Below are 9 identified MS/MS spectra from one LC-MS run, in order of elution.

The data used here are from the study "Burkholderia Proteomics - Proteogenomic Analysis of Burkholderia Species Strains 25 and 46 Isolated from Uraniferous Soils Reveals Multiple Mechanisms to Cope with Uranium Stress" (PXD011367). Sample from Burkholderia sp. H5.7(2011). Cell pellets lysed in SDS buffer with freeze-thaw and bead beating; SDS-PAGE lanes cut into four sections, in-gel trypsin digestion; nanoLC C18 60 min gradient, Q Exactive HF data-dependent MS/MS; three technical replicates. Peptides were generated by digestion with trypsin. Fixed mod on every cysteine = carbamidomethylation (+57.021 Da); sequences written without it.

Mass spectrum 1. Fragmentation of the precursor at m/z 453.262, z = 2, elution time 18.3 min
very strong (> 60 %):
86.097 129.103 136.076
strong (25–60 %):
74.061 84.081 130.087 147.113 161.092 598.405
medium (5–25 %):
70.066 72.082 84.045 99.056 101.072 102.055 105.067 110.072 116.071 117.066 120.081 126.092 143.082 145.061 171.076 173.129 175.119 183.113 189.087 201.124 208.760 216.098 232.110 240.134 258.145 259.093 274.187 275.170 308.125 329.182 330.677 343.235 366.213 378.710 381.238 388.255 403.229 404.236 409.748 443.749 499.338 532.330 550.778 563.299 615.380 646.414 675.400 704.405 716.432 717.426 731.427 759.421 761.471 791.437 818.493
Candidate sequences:
* SGYVRPVK | confident, 99%
Theoretical neutral mass: 904.5131 Da
Order taken from the database: none
Annotation:
  129.103 y1-H2O
  136.076 imm. Y
  84.081 imm. K-NH3
  147.113 y1
  598.405 y5
  130.087 y1-NH3
  409.748 y7 2+
  70.066 imm. P
  381.238 y6 2+
  145.061 b2
  72.082 imm. V
  761.471 y6
  499.338 y4
  117.066 a2
  563.299 b5
  818.493 y7
  759.421 b7
  308.125 b3
  343.235 y3
  330.677 b6 2+

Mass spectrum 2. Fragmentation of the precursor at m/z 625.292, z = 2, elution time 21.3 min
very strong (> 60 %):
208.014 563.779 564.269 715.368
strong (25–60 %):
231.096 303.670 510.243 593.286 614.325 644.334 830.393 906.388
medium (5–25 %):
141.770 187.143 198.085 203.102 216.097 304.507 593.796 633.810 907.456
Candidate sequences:
* TELM(ox)DPDKER | fairly confident, 90%
Theoretical neutral mass: 1248.5656 Da
Order taken from the database: T1-E2, M4-D5, P6-R10
Annotation:
  644.334 y5
  231.096 b2
  510.243 y8 2+
  906.388 y7
  203.102 a2

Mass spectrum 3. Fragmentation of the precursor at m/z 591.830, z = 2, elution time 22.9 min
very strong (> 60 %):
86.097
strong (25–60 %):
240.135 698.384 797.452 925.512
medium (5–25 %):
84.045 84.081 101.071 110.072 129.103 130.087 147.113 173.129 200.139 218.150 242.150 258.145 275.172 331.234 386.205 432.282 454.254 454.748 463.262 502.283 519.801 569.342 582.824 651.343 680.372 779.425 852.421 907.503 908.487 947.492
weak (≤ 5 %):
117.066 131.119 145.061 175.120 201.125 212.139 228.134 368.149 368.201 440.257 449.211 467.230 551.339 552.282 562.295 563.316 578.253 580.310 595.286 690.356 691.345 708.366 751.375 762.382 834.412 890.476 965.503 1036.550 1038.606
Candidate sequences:
* GSLQVEHTIAK | confident, 99%
Theoretical neutral mass: 1181.6404 Da
Order taken from the database: none
Annotation:
  86.097 imm. L/I
  797.452 y7
  698.384 y6
  240.135 b3-H2O
  925.512 y8
  218.150 y2
  908.487 y8-NH3
  454.748 y8-NH3 2+
  147.113 y1
  129.103 y1-H2O
  569.342 y5
  454.254 y8-H2O 2+
  242.150 internal LQ
  432.282 y4
  101.071 imm. Q
  130.087 y1-NH3
  519.801 y9 2+
  84.081 imm. K-NH3
  907.503 y8-H2O
  386.205 b4
  200.139 y2-H2O
  680.372 y6-H2O
  258.145 b3
  852.421 b8
  582.824 precursor-H2O 2+
  463.262 y8 2+
  331.234 y3
  84.045 imm. E-H2O
  110.072 imm. H
  947.492 b9-H2O
  563.316 y10 2+
  145.061 b2
  201.125 y2-NH3
  834.412 b8-H2O
  1036.550 b10
  117.066 a2
  965.503 b9
  751.375 b7
  228.134 internal QV

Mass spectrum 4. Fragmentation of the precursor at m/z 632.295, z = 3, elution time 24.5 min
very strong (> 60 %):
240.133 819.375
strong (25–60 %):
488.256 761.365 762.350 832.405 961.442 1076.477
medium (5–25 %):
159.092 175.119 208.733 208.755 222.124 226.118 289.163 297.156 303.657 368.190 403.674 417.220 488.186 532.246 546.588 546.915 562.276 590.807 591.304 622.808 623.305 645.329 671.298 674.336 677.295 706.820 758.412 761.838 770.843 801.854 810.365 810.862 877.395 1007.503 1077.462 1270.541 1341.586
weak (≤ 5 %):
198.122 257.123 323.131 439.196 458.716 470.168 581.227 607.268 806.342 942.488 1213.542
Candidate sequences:
* EKPQAAGHDEASWAQNR | confident, 99%
Theoretical neutral mass: 1893.8718 Da
Source protein: Peptidoglycan-associated lipoprotein (pal, A0A125EMI3)
Order taken from the database: E1-K2
Annotation:
  819.375 y15 2+
  240.133 b2-H2O
  761.365 y6
  488.256 y4
  961.442 y8
  832.405 y7
  1076.477 y9
  762.350 y14-NH3 2+
  226.118 internal PQ
  706.820 y13 2+
  674.336 y5
  532.246 b10 2+
  1270.541 y11
  175.119 y1
  297.156 internal PQA
  761.838 y14-H2O 2+
  289.163 y2
  417.220 y3
  671.298 y12 2+
  562.276 internal PQAAGH
  770.843 y14 2+
  368.190 internal PQAA
  1341.586 y12
  546.588 y15 3+
  810.862 y15-NH3 2+
  159.092 imm. W
  810.365 y15-H2O 2+
  1213.542 y10
  607.268 y10 2+
  198.122 internal PQ-CO
  458.716 b9-H2O 2+

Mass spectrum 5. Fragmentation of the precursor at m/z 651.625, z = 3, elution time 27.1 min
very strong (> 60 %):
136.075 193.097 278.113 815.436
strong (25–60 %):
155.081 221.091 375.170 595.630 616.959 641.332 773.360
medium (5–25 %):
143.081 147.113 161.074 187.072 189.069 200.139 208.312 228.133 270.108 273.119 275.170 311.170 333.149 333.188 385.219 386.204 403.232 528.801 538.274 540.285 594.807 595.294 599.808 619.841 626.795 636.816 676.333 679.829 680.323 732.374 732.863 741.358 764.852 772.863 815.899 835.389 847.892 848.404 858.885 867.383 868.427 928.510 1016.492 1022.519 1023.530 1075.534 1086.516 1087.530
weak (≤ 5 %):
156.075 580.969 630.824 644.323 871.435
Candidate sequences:
* GYGMGESGQAM(ox)NITHQQK | confident, 99%
Theoretical neutral mass: 1951.8516 Da
Order taken from the database: G1-Y2, G5-E6, S7-Q9, A10-I13
Annotation:
  193.097 a2
  136.075 imm. Y
  278.113 b3
  375.170 internal M(ox)NI
  221.091 b2
  641.332 y5
  540.285 y4
  772.863 y14 2+
  385.219 y3-H2O
  403.232 y3
  147.113 y1
  1086.516 y9
  273.119 internal SGQ
  386.204 y3-NH3
  275.170 y2
  679.829 y12 2+

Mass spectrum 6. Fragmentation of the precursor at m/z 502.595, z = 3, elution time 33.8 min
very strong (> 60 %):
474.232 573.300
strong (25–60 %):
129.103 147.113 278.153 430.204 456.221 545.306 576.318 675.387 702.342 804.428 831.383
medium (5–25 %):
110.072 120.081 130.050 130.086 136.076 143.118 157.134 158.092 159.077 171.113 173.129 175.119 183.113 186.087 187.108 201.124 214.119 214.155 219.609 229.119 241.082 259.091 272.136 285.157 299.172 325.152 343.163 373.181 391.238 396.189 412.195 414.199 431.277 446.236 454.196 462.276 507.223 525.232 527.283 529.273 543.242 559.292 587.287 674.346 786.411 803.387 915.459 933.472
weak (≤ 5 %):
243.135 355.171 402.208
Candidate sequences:
* RDTTVEEVNAIMK | confident, 99%
Theoretical neutral mass: 1504.7555 Da
Order taken from the database: R1-D2
Annotation:
  474.232 b4
  573.300 b5
  456.221 b4-H2O
  545.306 a5
  576.318 y5
  702.342 b6
  278.153 y2
  831.383 b7
  675.387 y6
  804.428 y7
  147.113 y1
  129.103 y1-H2O
  933.472 y8
  446.236 a4
  391.238 y3
  299.172 internal NAI
  462.276 y4
  285.157 internal VNA
  130.086 y1-NH3
  414.199 internal EVNA
  803.387 a7
  674.346 a6
  186.087 internal NA
  201.124 internal TV
  241.082 internal EE-H2O
  915.459 y8-H2O
  214.119 internal VN
  158.092 internal NA-CO
  259.091 internal EE
  272.136 b2
  373.181 b3
  559.292 y5-NH3
  183.113 internal TV-H2O
  229.119 internal VE
  786.411 y7-H2O
  343.163 b6-NH3 2+
  173.129 internal TV-CO
  355.171 b3-H2O

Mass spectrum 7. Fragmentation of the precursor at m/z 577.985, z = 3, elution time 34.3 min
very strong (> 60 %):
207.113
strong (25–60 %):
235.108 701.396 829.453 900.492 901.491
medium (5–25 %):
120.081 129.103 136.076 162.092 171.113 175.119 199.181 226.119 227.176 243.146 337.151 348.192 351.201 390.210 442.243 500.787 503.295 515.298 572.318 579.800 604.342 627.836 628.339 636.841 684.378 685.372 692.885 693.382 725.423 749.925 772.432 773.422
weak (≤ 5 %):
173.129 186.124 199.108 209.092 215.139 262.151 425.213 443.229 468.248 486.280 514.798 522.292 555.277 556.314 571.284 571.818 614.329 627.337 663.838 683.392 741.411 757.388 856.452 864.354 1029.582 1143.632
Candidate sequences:
* SFILENKAGAPTLQSR | confident, 99%
Theoretical neutral mass: 1730.9315 Da
Order taken from the database: S1-F2, L4-E5
Annotation:
  207.113 a2
  701.396 y6
  235.108 b2
  829.453 y8
  900.492 y9
  604.342 y5
  120.081 imm. F
  351.201 y6 2+
  503.295 y4
  348.192 b3
  199.181 internal IL-CO
  226.119 internal GAP
  243.146 y4-H2O 2+
  175.119 y1
  390.210 y3
  772.432 y7
  227.176 internal IL
  692.885 y13 2+
  171.113 internal PT-CO
  199.108 internal PT
  215.139 internal TL
  262.151 y2
  571.818 y11 2+
  627.337 y12-H2O 2+
  514.798 y10 2+

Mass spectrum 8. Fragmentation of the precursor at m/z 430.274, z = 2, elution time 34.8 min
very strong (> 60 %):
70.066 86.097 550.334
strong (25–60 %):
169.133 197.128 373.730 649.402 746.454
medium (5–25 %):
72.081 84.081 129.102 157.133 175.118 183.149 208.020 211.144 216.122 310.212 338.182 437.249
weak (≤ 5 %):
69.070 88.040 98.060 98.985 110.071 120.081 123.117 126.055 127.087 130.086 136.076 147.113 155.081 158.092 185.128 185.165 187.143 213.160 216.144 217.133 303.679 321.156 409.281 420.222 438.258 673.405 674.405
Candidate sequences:
* IPVIVYR | confident, 99%
Theoretical neutral mass: 858.5327 Da
Order taken from the database: none
Annotation:
  550.334 y4
  86.097 imm. L/I
  70.066 imm. P
  373.730 y6 2+
  169.133 internal PV-CO
  649.402 y5
  197.128 internal PV
  746.454 y6
  437.249 y3
  211.144 b2
  183.149 a2
  72.081 imm. V
  310.212 b3
  175.118 y1
  338.182 y2
  321.156 y2-NH3
  185.165 internal VI-CO
  213.160 internal VI
  136.076 imm. Y
  158.092 y1-NH3
  420.222 y3-NH3
  409.281 internal PVIV

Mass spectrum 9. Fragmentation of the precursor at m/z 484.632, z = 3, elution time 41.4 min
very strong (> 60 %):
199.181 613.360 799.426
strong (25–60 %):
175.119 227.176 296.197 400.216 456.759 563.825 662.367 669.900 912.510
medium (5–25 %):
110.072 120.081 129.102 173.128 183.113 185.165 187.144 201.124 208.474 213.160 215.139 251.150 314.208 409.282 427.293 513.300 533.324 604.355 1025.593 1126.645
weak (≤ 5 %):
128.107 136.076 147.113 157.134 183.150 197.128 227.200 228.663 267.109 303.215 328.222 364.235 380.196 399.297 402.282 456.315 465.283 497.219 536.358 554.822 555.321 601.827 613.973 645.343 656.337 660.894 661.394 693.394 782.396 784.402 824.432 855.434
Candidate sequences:
* ILVTLLHEMVKR | confident, 99%
Theoretical neutral mass: 1450.8694 Da
Order taken from the database: none
Annotation:
  199.181 a2
  799.426 y6
  613.360 y10 2+
  563.825 y9 2+
  400.216 y6 2+
  662.367 y5
  227.176 b2
  912.510 y7
  296.197 internal LVT-H2O
  456.759 y7 2+
  175.119 y1
  669.900 y11 2+
  513.300 y8 2+
  533.324 y4
  110.072 imm. H
  185.165 internal LV-CO
  215.139 internal TL
  314.208 internal LVT
  201.124 internal VT
  1025.593 y8
  187.144 internal TL-CO
  1126.645 y9
  213.160 internal LV
  173.128 internal VT-CO
  183.113 internal VT-H2O
  604.355 y10-H2O 2+
  251.150 internal LH
  427.293 b4
  409.282 b4-H2O
  303.215 y2
  402.282 y3
  661.394 y11-NH3 2+
  555.321 y9-H2O 2+ isotope
  267.109 internal HE
  399.297 a4
  782.396 y6-NH3
  328.222 internal TLL
  554.822 y9-H2O 2+
  465.283 internal TLLH
  197.128 internal TL-H2O
  497.219 internal HEMV
  645.343 y5-NH3
  660.894 y11-H2O 2+
  380.196 internal LHE
  364.235 internal LLH